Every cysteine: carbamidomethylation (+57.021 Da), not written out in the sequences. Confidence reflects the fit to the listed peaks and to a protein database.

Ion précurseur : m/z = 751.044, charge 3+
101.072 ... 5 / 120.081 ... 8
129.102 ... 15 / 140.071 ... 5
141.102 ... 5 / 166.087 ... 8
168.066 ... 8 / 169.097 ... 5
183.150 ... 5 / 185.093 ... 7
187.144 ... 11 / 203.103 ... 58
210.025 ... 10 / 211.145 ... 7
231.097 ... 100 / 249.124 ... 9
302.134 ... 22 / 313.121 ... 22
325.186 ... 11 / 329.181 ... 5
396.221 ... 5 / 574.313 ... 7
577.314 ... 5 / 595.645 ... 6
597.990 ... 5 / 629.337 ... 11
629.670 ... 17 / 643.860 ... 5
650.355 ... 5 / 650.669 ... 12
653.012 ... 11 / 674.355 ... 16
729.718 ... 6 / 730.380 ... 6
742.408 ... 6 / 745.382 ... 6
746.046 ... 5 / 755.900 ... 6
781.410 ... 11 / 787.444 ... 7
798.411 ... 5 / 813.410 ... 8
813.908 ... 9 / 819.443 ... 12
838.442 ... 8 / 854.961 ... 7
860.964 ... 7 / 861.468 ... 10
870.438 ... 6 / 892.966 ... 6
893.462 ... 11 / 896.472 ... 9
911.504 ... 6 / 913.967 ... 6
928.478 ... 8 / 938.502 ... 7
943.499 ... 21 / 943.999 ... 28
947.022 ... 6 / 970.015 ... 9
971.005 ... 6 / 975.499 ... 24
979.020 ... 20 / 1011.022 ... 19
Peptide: TEAPLNPKANREKM[+15.9949]TQIM[+15.9949]F [fairly high, 90%]
Molecular formula: C96H159N27O31S2
Calculated monoisotopic mass: 2250.1137 Da
Matched intensity: 56%
Explained peaks: imm. Q = 101.072, imm. F = 120.081, y1 = 166.087, a2 = 203.103, b2 = 231.097, y2-CH4SO = 249.124, b3 = 302.134, y2 = 313.121, internal-PLN = 325.186, internal-APLN = 396.221, y16+++ = 650.669, y13-CH4SO++ = 781.410, y13++ = 813.410, y13++ M+1 = 813.908, y14++ = 870.438, y16-CH4SO++ = 943.499, y16-CH4SO++ M+1 = 943.999, b17++ = 970.015, y16++ = 975.499, y17-CH4SO++ = 979.020, y17++ = 1011.022

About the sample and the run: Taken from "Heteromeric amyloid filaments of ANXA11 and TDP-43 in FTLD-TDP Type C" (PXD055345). The sample material stems from Homo sapiens. Recorded for this sample: material: prefrontal cortex, sarkosyl-insoluble filament extract; clinical group: FTLD-TDP type C; extract: sarkosyl-insoluble, chymotrypsin digest; fraction: 4. Cleaved with chymotrypsin. Acquisition details: instrument Q Exactive Plus, fragmentation HCD.